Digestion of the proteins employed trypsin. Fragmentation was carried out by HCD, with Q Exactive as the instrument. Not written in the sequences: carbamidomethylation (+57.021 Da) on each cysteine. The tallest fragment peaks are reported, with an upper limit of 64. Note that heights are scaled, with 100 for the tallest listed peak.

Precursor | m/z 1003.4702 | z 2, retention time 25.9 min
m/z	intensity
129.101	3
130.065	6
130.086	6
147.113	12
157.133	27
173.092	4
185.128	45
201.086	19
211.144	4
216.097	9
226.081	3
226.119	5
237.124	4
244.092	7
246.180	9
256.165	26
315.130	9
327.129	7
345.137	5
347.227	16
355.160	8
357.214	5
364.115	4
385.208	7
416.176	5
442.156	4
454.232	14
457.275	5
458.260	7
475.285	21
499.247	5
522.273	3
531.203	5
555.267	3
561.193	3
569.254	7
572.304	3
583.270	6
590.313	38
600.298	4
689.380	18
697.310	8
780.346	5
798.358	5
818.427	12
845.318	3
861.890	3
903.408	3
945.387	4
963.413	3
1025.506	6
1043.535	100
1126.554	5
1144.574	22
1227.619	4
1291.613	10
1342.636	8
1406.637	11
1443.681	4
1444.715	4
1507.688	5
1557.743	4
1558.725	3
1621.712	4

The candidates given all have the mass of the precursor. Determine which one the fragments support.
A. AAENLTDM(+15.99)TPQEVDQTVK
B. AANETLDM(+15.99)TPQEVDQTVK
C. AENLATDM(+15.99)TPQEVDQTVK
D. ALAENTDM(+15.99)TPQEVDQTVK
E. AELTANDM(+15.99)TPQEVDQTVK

D, sequence ALAENTDM(+15.99)TPQEVDQTVK. b and y ions matched: 16 for A, 14 for B, 18 for C, 20 for D and 15 for E.

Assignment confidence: 0.99
Ions assigned:
129.101	y1-18
130.086	y1-17
147.113	y1
157.133	a2
173.092	internal-AE-28
185.128	b2
201.086	internal-AE
216.097	internal-NT
226.081	internal-EN-18
226.119	internal-PQ
244.092	internal-EN
246.180	y2
256.165	b3
315.130	internal-AEN
327.129	internal-ENT-18
345.137	internal-ENT
347.227	y3
355.160	internal-PQE
357.214	a4
364.115	internal-TDM(+15.99)
385.208	b4
416.176	internal-AENT
457.275	y4-18
458.260	y4-17
475.285	y4
499.247	b5
522.273	y9^2
569.254	internal-PQEVD
572.304	y5-18
583.270	b6-17
590.313	y5
600.298	b6
689.380	y6
697.310	b7-18
798.358	b8-64
818.427	y7
945.387	b9-18
963.413	b9
1043.535	y9
1126.554	y10-18
1144.574	y10
1227.619	y11-64
1291.613	y11
1342.636	y12-64
1406.637	y12
1507.688	y13
1557.743	y14-64
1621.712	y14